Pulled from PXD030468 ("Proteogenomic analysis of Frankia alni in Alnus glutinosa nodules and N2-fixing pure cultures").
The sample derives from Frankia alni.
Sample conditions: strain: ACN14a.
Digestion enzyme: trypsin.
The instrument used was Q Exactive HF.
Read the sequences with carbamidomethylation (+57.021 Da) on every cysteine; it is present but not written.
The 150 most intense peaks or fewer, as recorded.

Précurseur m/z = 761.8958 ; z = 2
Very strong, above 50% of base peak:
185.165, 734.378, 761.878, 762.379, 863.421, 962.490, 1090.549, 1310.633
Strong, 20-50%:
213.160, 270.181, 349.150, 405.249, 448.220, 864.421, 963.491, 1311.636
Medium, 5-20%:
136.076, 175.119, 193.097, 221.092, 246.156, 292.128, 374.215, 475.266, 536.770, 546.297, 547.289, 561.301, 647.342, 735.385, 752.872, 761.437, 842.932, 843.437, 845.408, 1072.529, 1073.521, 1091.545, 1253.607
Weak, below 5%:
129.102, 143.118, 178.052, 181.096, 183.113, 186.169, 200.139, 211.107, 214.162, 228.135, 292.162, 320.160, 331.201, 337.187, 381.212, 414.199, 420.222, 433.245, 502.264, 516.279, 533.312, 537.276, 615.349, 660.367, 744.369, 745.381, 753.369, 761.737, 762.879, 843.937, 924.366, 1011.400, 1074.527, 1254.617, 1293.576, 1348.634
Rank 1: IVGYQVESTATQAR
How sure: secure
Elemental formula: C65H107N19O23 | Theoretical neutral mass: 1521.7787 Da | Mass error: -1.1 ppm | Bonds covered: 12 of 13 | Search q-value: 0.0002 | Precursor neutral mass: 1521.777 Da | Residues the ladder does not order: I1-V2
Peak identities:
| m/z | ion |
|---|---|
| 136.076 | imm Y |
| 175.119 | y1+ |
| 185.165 | a2+ |
| 186.169 | a2+ isotope |
| 193.097 | GY-CO internal |
| 200.139 | QV-CO internal |
| 213.160 | b2+ |
| 214.162 | b2+ isotope |
| 221.092 | GY internal |
| 228.135 | QV internal |
| 246.156 | y2+ |
| 270.181 | b3+ |
| 292.128 | YQ internal |
| 320.160 | VGY internal |
| 349.150 | GYQ internal |
| 374.215 | y3+ |
| 405.249 | a4+ |
| 433.245 | b4+ |
| 448.220 | VGYQ internal |
| 475.266 | y4+ |
| 536.770 | y10-H2O++ |
| 537.276 | y10-H2O++ isotope |
| 546.297 | y5+ |
| 561.301 | b5+ |
| 647.342 | y6+ |
| 660.367 | b6+ |
| 734.378 | y7+ |
| 735.385 | y7+ isotope |
| 845.408 | y8-H2O+ |
| 863.421 | y8+ |
| 864.421 | y8+ isotope |
| 962.490 | y9+ |
| 963.491 | y9+ isotope |
| 1072.529 | y10-H2O+ |
| 1073.521 | y10-NH3+ |
| 1074.527 | y10-NH3+ isotope |
| 1090.549 | y10+ |
| 1091.545 | y10+ isotope |
| 1253.607 | y11+ |
| 1254.617 | y11+ isotope |
| 1310.633 | y12+ |
| 1311.636 | y12+ isotope |